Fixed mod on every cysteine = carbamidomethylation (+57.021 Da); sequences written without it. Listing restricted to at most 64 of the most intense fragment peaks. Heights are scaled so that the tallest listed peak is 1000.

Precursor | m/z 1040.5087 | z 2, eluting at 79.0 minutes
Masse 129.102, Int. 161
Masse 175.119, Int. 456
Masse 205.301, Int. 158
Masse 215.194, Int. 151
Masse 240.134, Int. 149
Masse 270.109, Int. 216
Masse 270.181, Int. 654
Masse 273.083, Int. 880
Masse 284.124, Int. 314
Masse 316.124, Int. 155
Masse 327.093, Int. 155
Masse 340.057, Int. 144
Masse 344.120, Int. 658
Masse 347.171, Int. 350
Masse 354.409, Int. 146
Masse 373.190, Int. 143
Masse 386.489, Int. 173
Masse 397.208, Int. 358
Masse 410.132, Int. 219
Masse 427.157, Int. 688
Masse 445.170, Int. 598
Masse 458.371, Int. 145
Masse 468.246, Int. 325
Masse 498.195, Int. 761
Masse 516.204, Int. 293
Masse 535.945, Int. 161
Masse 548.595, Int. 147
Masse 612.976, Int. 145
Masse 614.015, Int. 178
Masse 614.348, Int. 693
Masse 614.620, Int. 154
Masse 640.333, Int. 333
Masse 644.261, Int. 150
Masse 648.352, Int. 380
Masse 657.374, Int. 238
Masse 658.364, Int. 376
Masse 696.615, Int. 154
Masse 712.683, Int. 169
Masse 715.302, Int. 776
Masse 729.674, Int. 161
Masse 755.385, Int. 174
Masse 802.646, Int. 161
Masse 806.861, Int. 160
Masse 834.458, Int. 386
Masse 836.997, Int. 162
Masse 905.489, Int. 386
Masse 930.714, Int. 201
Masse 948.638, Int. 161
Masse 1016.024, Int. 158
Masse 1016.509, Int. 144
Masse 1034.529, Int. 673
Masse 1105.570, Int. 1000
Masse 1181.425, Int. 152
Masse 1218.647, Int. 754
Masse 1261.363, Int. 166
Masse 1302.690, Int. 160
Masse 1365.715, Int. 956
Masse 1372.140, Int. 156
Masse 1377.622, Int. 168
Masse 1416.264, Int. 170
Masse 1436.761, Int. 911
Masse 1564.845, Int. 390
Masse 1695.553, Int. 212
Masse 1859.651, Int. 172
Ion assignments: 175.119 y1 +R; 648.352 y5; 834.458 y7 +SV; 905.489 y8 +A; 1034.529 y9 +E; 1105.570 y10 +A; 1218.647 y11 +L; 1365.715 y12 +F; 1436.761 y13 +A; 273.083 b2 +(+43.01)-ND; 344.120 b3 +A; 445.170 b4 +T; 516.204 b5 +A; 644.261 b6 +Q; 715.302 b7 +A; 1016.509 y9-H2O; 327.093 b3-NH3; 427.157 b4-H2O; 498.195 b5-H2O; 316.124 a3; 347.171 int. QAF
ID: (+43.01)-NDATAQAFLAEASVMTQLR
Confidence: firm, 99%
Mods: carbamylation on the N-terminus
Monoisotopic mass: 2079.0055 Da
Mass error: -1.3 ppm
Cleavages seen: 13 of 18
Neutral mass: 2079.003 Da
Stretches of unproven order: N1-D2, S13-V14, M15-L18

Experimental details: The analysed material came from Homo sapiens. Protease used: trypsin. Fragmentation was carried out by HCD.